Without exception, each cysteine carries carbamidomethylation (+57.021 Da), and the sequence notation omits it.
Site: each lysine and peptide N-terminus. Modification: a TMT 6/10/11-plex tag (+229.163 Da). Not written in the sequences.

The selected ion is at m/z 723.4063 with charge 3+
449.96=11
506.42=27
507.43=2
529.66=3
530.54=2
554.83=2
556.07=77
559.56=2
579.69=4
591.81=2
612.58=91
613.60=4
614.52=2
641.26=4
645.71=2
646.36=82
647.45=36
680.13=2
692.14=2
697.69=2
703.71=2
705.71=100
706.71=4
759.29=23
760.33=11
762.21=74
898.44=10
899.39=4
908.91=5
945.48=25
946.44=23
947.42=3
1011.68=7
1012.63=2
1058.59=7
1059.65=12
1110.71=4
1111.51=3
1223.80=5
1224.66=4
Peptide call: DVDPIELVIWLPTLCR
Match probability: 90%
Modifications: only the fixed ones
Monoisotopic mass: 2167.1914 Da
Mass error: +2.6 ppm
Explained intensity: 88%
Bonds covered: 6 of 15
Measured neutral mass: 2167.197 Da
Termini: one end was not made by the enzyme
Residues whose order the peaks leave open: D1-E6, P12-R16
Peaks accounted for:
- b10^2+, 705.71
- b9^2+, 612.58
- y5, 646.36
- b8^2+, 556.07
- b11^2+, 762.21
- y5 isotope, 647.45
- b7^2+, 506.42
- y7, 945.48
- y6, 759.29
- y6 isotope, 760.33
- b6^2+, 449.96
- b6, 898.44
- b7, 1011.68
- y8, 1058.59
- b9, 1223.80
- b8, 1110.71
- y9^2+, 579.69
- b9 isotope, 1224.66
- b6 isotope, 899.39
- y8^2+, 529.66
- b7 isotope, 1012.63

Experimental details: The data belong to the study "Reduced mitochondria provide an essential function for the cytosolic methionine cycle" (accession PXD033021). The sample analysed here came from Paratrimastix pyriformis. Recorded for this sample: material: cells; tmt channels: differential centrifugation subcellular fractions (LOPIT). Protease for the digest: trypsin. Setup: Orbitrap Fusion, CID. Fragment m/z values are accurate only to about 0.5.